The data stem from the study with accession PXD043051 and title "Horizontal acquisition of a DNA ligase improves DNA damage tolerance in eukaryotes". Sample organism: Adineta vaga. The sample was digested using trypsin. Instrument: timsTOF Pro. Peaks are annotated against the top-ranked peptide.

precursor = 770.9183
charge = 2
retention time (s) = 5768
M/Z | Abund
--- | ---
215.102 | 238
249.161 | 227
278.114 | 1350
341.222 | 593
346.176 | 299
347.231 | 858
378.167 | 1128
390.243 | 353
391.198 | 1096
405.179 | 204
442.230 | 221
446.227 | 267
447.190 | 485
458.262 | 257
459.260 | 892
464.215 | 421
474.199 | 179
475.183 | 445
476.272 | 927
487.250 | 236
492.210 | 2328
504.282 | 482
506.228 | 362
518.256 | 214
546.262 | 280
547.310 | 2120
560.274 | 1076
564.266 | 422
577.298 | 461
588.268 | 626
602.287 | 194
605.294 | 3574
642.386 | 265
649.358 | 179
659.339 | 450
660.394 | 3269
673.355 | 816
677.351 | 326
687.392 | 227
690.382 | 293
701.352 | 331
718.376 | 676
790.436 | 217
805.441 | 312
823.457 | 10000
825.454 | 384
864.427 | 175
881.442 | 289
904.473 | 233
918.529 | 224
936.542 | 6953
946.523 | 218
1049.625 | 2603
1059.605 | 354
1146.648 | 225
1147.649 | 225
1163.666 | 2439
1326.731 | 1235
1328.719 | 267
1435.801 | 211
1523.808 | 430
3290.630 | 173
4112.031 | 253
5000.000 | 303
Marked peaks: y3 +SLK 347.231 | y4 +E 476.272 | y5 +A 547.310 | y6 +L 660.394 | y7 +Y 823.457 | y8 +I 936.542 | y9 +L 1049.625 | y10 +N 1163.666 | y11 +Y 1326.731 | b2 +DV 215.102 | b3 +Y 378.167 | b4 +N 492.210 | b5 +L 605.294 | b6 +I 718.376 | b7 +Y 881.442 | y4-18 458.262 | y6-18 642.386 | y7-18 805.441 | y8-18 918.529 | y10-17 1146.648 | b4-18 474.199 | b4-17 475.183 | b5-17 588.268 | b6-17 701.352 | a4 464.215 | a5 577.298 | a6 690.382 | YN internal 278.114 | YNL internal 391.198 | YNLI internal 504.282 | y10-17 iso1 1147.649
Top hit: DVYNLIYLAESLK [confident]
Mass error: +2.3 ppm; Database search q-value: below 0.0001; Observed mass: 1539.822 Da